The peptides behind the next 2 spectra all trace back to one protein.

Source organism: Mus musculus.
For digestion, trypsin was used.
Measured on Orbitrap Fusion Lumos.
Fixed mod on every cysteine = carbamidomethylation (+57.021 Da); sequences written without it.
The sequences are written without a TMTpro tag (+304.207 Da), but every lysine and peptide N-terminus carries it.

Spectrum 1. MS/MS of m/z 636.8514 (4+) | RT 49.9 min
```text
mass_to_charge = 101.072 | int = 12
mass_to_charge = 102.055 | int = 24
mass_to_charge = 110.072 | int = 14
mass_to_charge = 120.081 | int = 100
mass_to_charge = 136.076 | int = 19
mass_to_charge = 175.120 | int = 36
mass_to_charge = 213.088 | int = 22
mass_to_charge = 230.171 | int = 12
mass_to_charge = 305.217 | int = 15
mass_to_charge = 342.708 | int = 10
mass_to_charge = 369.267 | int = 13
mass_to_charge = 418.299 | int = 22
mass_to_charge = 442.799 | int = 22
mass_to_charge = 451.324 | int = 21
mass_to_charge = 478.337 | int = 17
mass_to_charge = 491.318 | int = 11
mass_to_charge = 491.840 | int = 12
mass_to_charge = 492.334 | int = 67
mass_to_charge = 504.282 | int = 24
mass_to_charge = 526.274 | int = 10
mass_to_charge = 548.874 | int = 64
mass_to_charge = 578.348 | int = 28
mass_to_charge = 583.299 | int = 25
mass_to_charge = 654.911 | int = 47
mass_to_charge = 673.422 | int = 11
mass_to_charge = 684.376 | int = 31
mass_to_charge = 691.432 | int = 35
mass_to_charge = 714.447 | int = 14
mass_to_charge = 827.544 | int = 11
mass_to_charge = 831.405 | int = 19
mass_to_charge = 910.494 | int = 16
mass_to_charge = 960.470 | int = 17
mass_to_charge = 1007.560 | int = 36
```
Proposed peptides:
* KFVIPDFEEFTGHVDR, near certain, 99%
Labelled peaks: 120.08 -> Imm-F, 492.33 -> b3++, 548.87 -> b4++, 654.91 -> b6++, 175.12 -> y1+, 583.30 -> y5+, 102.06 -> Imm-E, 442.80 -> b2++, 213.09 -> int PD, 831.41 -> y7+, 960.47 -> y8+, 305.22 -> intact tag, 110.07 -> Imm-H, 369.27 -> b1++, 526.27 -> y4+

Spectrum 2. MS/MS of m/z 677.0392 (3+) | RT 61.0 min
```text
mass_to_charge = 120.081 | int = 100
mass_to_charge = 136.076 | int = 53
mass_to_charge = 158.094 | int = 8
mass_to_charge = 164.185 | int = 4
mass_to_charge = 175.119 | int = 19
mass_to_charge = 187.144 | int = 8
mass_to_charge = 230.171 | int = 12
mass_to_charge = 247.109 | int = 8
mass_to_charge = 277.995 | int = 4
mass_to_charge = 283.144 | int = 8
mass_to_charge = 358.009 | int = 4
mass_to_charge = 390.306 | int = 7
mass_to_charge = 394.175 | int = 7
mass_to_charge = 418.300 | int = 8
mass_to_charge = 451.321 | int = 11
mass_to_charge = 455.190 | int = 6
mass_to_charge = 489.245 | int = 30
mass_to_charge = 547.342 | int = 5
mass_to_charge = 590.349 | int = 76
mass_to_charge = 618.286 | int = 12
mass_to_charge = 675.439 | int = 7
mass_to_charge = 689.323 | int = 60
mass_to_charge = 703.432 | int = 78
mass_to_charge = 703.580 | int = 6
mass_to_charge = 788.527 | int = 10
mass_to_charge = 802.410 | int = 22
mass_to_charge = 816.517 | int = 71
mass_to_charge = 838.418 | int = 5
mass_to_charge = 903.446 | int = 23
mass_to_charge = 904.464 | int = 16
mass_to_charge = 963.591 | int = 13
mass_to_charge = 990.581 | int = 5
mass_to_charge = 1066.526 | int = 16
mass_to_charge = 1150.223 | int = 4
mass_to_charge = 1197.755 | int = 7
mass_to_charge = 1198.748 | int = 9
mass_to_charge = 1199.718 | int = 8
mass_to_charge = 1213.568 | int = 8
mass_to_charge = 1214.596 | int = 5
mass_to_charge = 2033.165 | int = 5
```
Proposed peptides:
* LGDLLFYTIAEGQER, near certain, 99%
Labelled peaks: 120.08 -> Imm-F, 703.43 -> b4+, 590.35 -> b3+, 816.52 -> b5+, 689.32 -> y6+, 136.08 -> Imm-Y, 489.25 -> y4+, 903.45 -> y8+, 802.41 -> y7+, 175.12 -> y1+, 1066.53 -> y9+, 963.59 -> b6+, 618.29 -> y5+, 788.53 -> a5+, 158.09 -> y1-NH3+, 418.30 -> b1+, 1213.57 -> y10+, 675.44 -> a4+, 390.31 -> a1+

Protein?
Glutaminase liver isoform, mitochondrial (Gls2, Q571F8).

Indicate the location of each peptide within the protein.
LGDLLFYTIAEGQER (72-86), KFVIPDFEEFTGHVDR (151-166).

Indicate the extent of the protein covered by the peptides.
31 of the 602 residues, or 5%.